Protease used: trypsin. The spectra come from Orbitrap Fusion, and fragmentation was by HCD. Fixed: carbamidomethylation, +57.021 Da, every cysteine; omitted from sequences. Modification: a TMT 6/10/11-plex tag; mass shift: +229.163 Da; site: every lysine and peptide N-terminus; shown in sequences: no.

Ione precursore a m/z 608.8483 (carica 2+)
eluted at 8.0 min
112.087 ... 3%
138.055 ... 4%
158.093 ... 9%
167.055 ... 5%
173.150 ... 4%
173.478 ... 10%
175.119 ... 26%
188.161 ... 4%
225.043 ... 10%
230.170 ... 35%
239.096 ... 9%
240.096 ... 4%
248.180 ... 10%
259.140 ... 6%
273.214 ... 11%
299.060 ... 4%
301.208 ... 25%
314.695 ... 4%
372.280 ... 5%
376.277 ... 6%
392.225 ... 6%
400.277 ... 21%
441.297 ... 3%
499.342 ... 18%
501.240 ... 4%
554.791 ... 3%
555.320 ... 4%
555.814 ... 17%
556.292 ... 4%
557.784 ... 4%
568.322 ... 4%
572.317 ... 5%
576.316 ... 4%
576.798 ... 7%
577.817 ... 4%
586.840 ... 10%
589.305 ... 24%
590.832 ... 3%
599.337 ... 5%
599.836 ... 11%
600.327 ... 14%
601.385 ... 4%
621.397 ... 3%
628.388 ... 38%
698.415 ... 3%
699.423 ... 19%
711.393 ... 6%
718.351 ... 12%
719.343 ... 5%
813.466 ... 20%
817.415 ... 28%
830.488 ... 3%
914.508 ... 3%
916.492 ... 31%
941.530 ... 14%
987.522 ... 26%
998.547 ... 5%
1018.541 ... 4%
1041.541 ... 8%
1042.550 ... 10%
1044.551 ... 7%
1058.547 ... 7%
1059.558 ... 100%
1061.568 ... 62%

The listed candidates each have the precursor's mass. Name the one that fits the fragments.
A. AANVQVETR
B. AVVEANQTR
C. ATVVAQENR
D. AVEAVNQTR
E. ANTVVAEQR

Result: B, AVVEANQTR. Matching b and y ions: 4 for A, 12 for B, 3 for C, 8 for D and 4 for E.

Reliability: 99%
Fragment ions: 112.087 immonium R-NH3; 158.093 y1-NH3; 175.119 y1; 230.170 intact tag; 259.140 y2-NH3; 273.214 a1; 301.208 b1; 372.280 a2; 400.277 b2; 499.342 b3; 501.240 y4-NH3; 589.305 y5; 599.836 precursor-H2O 2+; 600.327 precursor-NH3 2+; 628.388 b4; 699.423 b5; 718.351 y6; 813.466 b6; 817.415 y7; 916.492 y8; 941.530 b7